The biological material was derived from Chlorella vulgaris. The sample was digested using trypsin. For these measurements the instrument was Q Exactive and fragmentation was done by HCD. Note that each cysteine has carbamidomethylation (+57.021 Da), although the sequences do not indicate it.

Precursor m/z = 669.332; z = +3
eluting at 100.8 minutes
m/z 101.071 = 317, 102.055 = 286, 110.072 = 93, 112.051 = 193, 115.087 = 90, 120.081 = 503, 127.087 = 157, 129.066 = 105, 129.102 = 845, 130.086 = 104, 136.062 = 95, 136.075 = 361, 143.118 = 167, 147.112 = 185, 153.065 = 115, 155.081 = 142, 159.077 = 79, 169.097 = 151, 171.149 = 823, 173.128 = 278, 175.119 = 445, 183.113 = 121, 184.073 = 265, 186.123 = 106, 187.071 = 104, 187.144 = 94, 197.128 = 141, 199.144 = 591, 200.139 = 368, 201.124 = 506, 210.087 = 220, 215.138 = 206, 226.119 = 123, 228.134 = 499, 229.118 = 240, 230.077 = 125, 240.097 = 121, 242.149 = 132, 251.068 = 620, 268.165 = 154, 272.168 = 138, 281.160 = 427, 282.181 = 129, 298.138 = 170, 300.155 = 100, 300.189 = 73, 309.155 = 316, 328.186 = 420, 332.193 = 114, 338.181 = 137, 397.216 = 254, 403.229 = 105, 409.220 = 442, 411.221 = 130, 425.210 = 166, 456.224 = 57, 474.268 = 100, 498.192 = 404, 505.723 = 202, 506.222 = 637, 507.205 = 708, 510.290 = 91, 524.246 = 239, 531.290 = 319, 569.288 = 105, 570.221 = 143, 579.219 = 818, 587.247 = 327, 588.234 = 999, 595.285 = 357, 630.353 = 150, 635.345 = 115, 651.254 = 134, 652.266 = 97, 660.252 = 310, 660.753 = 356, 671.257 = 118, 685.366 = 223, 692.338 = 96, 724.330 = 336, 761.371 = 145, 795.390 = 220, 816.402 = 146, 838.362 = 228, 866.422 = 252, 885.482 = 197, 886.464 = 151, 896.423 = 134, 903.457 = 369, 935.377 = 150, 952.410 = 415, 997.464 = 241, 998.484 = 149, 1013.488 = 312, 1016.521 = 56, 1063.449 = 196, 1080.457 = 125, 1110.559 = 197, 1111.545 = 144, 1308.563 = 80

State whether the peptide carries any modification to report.
None to report.

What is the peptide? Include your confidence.
VVEVSLADLQNNEADAYR (very high)

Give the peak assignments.
- 175.119: y1
- 338.181: y2
- 409.220: y3
- 524.246: y4
- 595.285: y5
- 724.330: y6
- 838.362: y7
- 952.410: y8
- 1080.457: y9
- 1308.563: y11
- 199.144: b2
- 328.186: b3
- 935.377: y8-NH3
- 1063.449: y9-NH3
- 171.149: a2
- 300.189: a3
- 300.155: int(LAD)
- 101.071: immonium Q
- 102.055: immonium E
- 136.075: immonium Y